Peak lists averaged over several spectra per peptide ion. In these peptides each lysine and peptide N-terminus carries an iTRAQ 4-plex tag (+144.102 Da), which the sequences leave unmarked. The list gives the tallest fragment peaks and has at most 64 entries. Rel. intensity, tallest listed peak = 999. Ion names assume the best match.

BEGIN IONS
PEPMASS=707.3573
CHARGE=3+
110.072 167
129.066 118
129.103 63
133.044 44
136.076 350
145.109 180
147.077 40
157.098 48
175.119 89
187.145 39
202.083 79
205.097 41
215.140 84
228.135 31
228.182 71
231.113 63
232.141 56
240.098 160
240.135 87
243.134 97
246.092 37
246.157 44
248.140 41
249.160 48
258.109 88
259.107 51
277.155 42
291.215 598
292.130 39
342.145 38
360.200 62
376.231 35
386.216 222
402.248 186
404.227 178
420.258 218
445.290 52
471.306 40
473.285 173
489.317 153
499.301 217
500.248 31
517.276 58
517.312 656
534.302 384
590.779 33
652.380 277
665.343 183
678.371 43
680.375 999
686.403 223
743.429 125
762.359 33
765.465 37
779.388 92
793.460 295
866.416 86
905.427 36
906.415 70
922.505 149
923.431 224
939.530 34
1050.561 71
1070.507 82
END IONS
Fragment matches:
b5	680.375
b4	517.312
y1	291.215
y3	534.302
immonium Y	136.076
b6	793.460
a5	652.380
y7	923.431
b3-H2O	386.216
y2	420.258
b4-H2O	499.301
y2-H2O	402.248
y4	665.343
tag ion	145.109
b3	404.227
internal-EQ-H2O	240.098
a4	489.317
b7	922.505
internal-IE	243.134
y5	779.388
internal-EQ	258.109
y6	866.416
internal-TL	215.140
y8	1070.507
internal-SN	202.083
b8	1050.561
y7-NH3	906.415
y3-NH3	517.276
internal-GSN	259.107
internal-LY-CO	249.160
b1	246.157
internal-LY	277.155
internal-FG	205.097
internal-TL-CO	187.145
internal-FGS	292.130
internal-NM	246.092
a6	765.465
y7-H2O	905.427
a3	376.231
y5-NH3	762.359
y9-H2O++	590.779
Putative peptide: TGTLYIEQFGSNMNEK
Confidence: near certain
Runners-up: -
Molecular formula: C87[13C]6H146N22[15N]2O30S | Calculated monoisotopic mass: 2119.0499 Da | Share of listed intensity explained: 80% | Residues the ladder does not order: G2-T3

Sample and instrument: Biological source: Plasmodium falciparum. Fragmentation method: HCD.